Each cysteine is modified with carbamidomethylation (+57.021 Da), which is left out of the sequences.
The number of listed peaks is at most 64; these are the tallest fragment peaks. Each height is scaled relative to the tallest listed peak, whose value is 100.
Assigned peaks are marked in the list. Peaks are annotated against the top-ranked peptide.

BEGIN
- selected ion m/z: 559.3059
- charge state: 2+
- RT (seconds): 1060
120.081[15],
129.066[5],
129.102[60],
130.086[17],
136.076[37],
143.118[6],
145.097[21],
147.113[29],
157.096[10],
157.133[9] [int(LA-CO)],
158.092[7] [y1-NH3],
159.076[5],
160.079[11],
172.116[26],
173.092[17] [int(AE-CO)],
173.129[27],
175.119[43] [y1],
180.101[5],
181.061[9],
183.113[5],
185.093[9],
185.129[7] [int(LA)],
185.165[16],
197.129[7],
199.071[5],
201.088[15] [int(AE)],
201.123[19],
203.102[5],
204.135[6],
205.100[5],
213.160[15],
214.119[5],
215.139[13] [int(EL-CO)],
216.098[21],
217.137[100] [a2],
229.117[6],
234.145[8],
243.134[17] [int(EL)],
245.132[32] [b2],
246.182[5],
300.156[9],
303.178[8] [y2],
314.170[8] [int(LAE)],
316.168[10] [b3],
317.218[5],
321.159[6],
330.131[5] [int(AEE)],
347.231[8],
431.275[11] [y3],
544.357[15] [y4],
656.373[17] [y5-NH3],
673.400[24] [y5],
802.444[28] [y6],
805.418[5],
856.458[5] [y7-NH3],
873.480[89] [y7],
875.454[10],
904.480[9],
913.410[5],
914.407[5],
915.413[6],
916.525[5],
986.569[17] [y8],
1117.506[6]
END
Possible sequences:
* MLAEELKQR: very high
Modified residues: none; Molecular formula: C47H84N14O15S; Calculated monoisotopic mass: 1116.5961 Da; Error: +1.0 ppm; Intensity explained: 50%; Cleavages seen: 8 of 8

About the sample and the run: Digestion enzyme: trypsin. Peptides were fragmented with HCD and the spectra were recorded on Q Exactive HF.